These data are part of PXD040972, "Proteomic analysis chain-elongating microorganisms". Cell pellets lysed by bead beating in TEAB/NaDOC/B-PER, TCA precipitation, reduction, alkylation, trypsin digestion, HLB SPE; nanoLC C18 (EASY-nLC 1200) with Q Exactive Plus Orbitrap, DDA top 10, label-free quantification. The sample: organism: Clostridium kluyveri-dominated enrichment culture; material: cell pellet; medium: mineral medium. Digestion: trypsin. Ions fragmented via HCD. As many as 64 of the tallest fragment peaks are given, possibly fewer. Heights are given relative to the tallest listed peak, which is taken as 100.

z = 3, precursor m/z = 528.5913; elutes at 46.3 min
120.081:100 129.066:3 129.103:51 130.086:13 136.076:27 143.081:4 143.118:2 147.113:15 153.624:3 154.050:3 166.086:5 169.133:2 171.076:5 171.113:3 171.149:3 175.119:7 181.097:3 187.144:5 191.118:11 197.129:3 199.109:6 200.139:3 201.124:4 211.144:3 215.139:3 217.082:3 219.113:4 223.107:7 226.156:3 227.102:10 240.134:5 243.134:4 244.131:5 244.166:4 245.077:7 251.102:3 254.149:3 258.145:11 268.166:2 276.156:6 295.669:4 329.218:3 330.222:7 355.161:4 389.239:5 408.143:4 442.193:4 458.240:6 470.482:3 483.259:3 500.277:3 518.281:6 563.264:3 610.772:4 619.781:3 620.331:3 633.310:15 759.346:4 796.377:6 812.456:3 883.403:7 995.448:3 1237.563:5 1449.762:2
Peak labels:
147.11	y1 +K
276.16	y2 +E
389.24	y3 +L
518.28	y4 +E
633.31	y5 +D
796.38	y6 +Y
883.40	y7 +S
1237.56	y10 +PEQ
219.11	b2 +FA
129.10	y1-H2O
130.09	y1-NH3
258.15	y2-H2O
500.28	y4-H2O
610.77	y10-NH3++
191.12	a2
199.11	int. PE-CO
200.14	int. AK
215.14	int. EL-CO
217.08	int. DE-CO
223.11	int. SY-CO
226.16	int. KP
227.10	int. PE
243.13	int. EL
245.08	int. DE
251.10	int. SY
355.16	int. PEQ
408.14	int. YDE
442.19	int. PEQS
483.26	int. KPEQ
120.08	F immonium
136.08	Y immonium
Putative peptide: FAKPEQSYDELEK
Confidence in the match: confident, 99%
Modifications: none; Molecular formula: C71H106N16O25; Share of listed intensity explained: 75%; Bonds covered: 9 of 12; Neutral mass: 1582.752 Da